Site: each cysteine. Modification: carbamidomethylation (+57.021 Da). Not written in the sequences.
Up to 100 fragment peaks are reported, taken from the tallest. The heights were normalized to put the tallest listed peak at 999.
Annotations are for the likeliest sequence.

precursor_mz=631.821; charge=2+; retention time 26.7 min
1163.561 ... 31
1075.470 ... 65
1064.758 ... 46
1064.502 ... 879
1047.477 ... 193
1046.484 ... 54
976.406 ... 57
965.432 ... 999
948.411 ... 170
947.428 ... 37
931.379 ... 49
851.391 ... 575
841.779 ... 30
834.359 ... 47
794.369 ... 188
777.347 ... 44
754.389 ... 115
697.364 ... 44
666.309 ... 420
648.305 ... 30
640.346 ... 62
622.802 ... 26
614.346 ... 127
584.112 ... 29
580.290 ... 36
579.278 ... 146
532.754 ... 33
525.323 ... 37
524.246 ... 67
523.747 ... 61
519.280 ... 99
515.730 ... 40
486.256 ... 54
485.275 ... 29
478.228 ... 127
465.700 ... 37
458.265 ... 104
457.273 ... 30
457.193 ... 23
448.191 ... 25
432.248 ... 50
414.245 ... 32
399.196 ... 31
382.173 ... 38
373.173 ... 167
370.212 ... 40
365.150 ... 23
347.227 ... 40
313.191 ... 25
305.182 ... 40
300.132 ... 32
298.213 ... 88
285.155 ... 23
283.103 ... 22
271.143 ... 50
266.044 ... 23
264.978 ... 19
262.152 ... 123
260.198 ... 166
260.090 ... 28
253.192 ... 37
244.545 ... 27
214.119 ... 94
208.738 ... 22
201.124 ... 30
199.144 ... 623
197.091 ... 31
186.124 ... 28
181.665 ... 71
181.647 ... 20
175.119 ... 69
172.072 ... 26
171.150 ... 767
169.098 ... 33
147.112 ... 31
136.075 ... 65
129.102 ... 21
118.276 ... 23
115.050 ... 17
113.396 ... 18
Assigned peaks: 171.150 -> a2, 172.072 -> internal NG, 175.119 -> y1, 186.124 -> internal VN-CO, 199.144 -> b2, 214.119 -> internal VN, 262.152 -> y2, 271.143 -> internal VNG, 298.213 -> b3, 300.132 -> internal NGQ, 313.191 -> internal VVN, 370.212 -> internal VVNG, 478.228 -> y4, 523.747 -> y10-H2O²⁺, 524.246 -> y10-NH3²⁺, 532.754 -> y10²⁺, 579.278 -> y5, 666.309 -> y6, 777.347 -> y7-NH3, 794.369 -> y7, 834.359 -> y8-NH3, 851.391 -> y8, 947.428 -> y9-H2O, 948.411 -> y9-NH3, 965.432 -> y9, 1046.484 -> y10-H2O, 1047.477 -> y10-NH3, 1064.502 -> y10, 1163.561 -> y11
Plausible peptides:
  VVVNGQSTSESR [high]
Theoretical neutral mass: 1261.6262 Da; Bonds covered: 10 of 11; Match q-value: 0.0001; Neutral mass: 1261.627 Da; Stretches of unproven order: S9-E10

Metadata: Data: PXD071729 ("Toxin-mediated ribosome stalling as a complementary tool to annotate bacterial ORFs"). Organism of origin: Mycobacterium tuberculosis H37Rv. Digestion protease: trypsin. Source instrument: Orbitrap Eclipse.